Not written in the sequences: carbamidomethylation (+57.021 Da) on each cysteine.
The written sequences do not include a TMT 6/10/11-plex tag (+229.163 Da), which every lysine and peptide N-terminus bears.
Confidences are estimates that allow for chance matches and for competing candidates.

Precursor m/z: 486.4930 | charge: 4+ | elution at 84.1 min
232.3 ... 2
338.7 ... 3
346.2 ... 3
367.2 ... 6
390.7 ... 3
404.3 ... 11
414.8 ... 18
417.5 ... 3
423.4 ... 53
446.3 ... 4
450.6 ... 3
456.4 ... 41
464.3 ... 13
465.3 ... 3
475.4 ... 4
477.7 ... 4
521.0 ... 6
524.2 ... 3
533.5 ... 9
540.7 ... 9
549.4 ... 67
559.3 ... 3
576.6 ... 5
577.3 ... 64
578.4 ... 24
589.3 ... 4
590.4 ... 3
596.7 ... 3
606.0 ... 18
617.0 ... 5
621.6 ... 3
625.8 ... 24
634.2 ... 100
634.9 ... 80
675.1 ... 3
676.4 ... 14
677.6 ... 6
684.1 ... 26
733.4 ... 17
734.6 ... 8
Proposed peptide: FSLVGIGGQDLNEGNR with a calcium ion in place of two protons (+37.947 Da); the site is not settled (0.90)
Neutral mass: 1941.943 Da
Fragment assignments: 634.2 -> y(12)^2 | 549.4 -> y(10)^2 or a(3) | 577.3 -> b(3) | 684.1 -> y(13)^2 | 578.4 -> b(3)+i | 625.8 -> y(12)-NH3^2 or y(12)-H2O^2 | 606.0 -> y(11)^2 | 733.4 -> b(5) | 676.4 -> b(4) | 464.3 -> b(2) | 734.6 -> b(5)+i | 475.4 -> y(4) | 589.3 -> y(5) | 446.3 -> b(2)-H2O | 346.2 -> y(3) | 559.3 -> b(3)-H2O | 465.3 -> b(2)+i

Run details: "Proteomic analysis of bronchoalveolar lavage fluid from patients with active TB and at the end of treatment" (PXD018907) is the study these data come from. Sample from Homo sapiens. Sample conditions: material: bronchoalveolar lavage fluid supernatant; mixed groups: active TB pretreatment and end of treatment in one TMT set; extract: albumin and IgG depleted, C18 StageTip fractionated peptides; fraction: fraction 5. The proteins had been digested by trypsin. MS/MS on Orbitrap Fusion Lumos, fragmentation by CID. Low-resolution MS/MS; allow 0.5 m/z on fragment masses.